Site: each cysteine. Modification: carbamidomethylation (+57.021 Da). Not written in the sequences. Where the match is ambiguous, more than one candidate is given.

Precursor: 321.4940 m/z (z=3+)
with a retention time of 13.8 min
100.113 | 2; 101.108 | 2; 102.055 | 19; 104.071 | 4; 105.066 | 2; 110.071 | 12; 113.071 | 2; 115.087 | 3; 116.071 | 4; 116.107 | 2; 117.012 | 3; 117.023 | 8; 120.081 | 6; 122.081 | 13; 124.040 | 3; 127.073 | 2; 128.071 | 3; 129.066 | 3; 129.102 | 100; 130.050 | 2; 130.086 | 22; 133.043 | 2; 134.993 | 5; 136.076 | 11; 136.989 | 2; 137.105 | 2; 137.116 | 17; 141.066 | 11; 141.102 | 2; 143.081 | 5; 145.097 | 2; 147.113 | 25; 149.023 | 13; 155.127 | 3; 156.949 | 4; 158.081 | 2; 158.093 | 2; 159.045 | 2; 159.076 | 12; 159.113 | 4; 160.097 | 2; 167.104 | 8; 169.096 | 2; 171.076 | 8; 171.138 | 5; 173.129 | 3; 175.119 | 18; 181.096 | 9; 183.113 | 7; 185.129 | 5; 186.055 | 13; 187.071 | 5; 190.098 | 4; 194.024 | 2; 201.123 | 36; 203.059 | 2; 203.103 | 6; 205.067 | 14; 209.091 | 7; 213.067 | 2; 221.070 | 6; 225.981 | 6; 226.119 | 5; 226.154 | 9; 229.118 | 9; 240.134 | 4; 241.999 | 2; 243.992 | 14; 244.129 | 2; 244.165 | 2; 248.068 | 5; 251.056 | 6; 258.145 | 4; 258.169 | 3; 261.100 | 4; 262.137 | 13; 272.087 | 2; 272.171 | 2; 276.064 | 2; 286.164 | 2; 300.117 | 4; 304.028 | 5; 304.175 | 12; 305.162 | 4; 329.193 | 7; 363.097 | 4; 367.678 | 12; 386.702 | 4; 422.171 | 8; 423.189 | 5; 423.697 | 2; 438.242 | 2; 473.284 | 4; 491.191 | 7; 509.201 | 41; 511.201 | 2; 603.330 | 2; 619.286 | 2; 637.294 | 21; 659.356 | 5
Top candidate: VEPKSCDK
Confidence in the match: confident
Chemical formula: C39H67N11O15S
Monoisotopic mass: 961.4539 Da
Precursor mass error: +6.5 ppm
Bonds covered: 6 of 7
Observed mass: 961.460 Da
Stretches of unproven order: V1-E2
Labelled peaks: y1-H2O = 129.102, y4 = 509.201, a2 = 201.123, y1 = 147.113, y1-NH3 = 130.086, y5 = 637.294, Imm-E = 102.055, y2 = 262.137, y6++ = 367.678, b2 = 229.118, y3 = 422.171, y4-H2O = 491.191, y7-H2O++ = 423.189, int. SCD = 363.097, y5-H2O = 619.286, y2-H2O = 244.129, Imm-K = 101.108, Imm-C(cam) = 133.043

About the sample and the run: The material is from Homo sapiens. Experimental condition: material: breast tumour tissue (FFPE) spiked with super-SILAC mix. The proteins had been digested by trypsin. The technique used to fragment the peptides was HCD.